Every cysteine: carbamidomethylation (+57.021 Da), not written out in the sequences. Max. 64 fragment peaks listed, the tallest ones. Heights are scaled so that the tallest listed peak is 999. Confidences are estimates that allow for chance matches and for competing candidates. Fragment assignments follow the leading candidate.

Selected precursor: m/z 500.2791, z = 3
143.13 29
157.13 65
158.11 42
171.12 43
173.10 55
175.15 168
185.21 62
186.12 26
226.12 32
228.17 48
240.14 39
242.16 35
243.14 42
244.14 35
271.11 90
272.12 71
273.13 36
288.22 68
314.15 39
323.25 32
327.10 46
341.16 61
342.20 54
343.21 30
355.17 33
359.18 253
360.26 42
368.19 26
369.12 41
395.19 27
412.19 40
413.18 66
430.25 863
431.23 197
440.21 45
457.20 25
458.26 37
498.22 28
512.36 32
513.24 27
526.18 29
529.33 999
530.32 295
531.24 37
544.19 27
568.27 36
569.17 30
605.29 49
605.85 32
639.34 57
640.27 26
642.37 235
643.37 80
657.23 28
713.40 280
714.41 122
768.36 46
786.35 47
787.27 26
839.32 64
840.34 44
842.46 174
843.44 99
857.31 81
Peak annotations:
m/z 529.33: y5
m/z 430.25: y4
m/z 530.32: y5 isotope
m/z 713.40: y7
m/z 359.18: y3
m/z 642.37: y6
m/z 431.23: y4 isotope
m/z 842.46: y8
m/z 175.15: y1
m/z 714.41: y7 isotope
m/z 843.44: y8 isotope
m/z 271.11: y2-NH3
m/z 857.31: b9
m/z 643.37: y6 isotope
m/z 288.22: y2
m/z 157.13: y1-H2O
m/z 839.32: b9-H2O
m/z 341.16: y3-H2O
m/z 639.34: b7-H2O
m/z 173.10: b2
m/z 786.35: b8
m/z 768.36: b8-H2O
m/z 360.26: y3 isotope
m/z 657.23: b7
m/z 544.19: b6
m/z 787.27: b8 isotope
m/z 457.20: b5
Top candidate: GDVQGSIEAIVAALR - 0.99
Modifications: none
Molecular formula: C64H111N19O22
Calculated monoisotopic mass: 1497.8151 Da
Mass error: +0.2 ppm
Explained intensity: 76%
Bond coverage: 11 of 14
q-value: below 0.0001
Residues whose order the peaks leave open: G1-D2, V3-G5

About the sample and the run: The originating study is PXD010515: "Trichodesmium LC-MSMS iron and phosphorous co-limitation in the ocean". Sample from Trichodesmium erythraeum IMS101. Experimental condition: strain: IMS101. Protein digestion was performed with trypsin. The spectra were recorded on Orbitrap Fusion. Fragment tolerance: 0.5 m/z.